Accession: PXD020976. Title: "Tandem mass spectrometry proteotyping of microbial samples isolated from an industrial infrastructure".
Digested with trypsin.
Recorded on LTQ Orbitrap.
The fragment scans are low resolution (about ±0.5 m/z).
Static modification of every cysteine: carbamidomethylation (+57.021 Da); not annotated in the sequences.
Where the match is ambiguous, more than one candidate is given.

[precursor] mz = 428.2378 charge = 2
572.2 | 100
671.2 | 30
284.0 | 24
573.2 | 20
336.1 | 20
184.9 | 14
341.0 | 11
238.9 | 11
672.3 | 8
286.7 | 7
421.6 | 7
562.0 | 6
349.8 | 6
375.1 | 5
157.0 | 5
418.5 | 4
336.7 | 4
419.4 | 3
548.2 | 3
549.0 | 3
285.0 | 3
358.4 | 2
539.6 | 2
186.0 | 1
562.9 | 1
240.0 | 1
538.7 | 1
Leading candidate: AIVPNADR [90%]
Modified residues: none
Formula: C36H62N12O12
Residues whose order the peaks leave open: A1-I2, P4-R8
Fragment assignments:
572.2 | 100 = y5
671.2 | 30 = y6
284.0 | 24 = b3
573.2 | 20 = y5 iso1
336.1 | 20 = y6++
184.9 | 14 = b2
341.0 | 11 = ?
238.9 | 11 = ?
672.3 | 8 = y6 iso1
286.7 | 7 = y5++
421.6 | 7 = ?
562.0 | 6 = ?
349.8 | 6 = ?
375.1 | 5 = ?
157.0 | 5 = ?
418.5 | 4 = ?
336.7 | 4 = ?
419.4 | 3 = ?
548.2 | 3 = b6-H2O
549.0 | 3 = ?
285.0 | 3 = ?
358.4 | 2 = ?
539.6 | 2 = ?
186.0 | 1 = ?
562.9 | 1 = ?
240.0 | 1 = ?
538.7 | 1 = ?